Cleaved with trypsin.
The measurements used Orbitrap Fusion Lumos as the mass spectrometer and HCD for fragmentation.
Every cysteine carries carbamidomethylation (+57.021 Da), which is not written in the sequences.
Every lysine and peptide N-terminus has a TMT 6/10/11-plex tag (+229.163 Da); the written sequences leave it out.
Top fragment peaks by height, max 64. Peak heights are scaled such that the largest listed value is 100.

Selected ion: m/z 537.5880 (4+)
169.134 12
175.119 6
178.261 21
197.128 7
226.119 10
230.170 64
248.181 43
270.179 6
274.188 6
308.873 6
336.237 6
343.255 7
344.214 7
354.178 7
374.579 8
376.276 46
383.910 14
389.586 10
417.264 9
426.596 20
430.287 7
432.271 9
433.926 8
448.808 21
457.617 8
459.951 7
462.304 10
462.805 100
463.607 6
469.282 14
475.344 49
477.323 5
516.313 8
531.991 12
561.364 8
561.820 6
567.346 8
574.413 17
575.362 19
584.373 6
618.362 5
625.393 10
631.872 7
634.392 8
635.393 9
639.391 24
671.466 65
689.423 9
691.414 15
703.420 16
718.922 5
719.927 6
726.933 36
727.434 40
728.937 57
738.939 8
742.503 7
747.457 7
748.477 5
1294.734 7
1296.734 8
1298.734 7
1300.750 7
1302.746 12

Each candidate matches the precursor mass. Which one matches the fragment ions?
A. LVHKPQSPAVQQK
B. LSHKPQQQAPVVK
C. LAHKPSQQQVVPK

LSHKPQQQAPVVK, choice B. Matched b and y ions by option: 2 for A, 18 for B and 5 for C.

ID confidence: very high
Peak annotations:
169.13 int(PV-CO)
197.13 int(PV)
226.12 int(PQ)
230.17 whole tag
308.87 b4+++
336.24 y4++
343.26 b1+
354.18 int(PQQ)
376.28 y1+
383.91 b6+++
426.60 b7+++
430.29 b2+
462.81 b4++
469.28 b8+++
475.34 y2+
567.35 b3+
574.41 y3+
575.36 b6++
639.39 b7++
671.47 y4+
703.42 b8++
738.94 b9++
742.50 y5+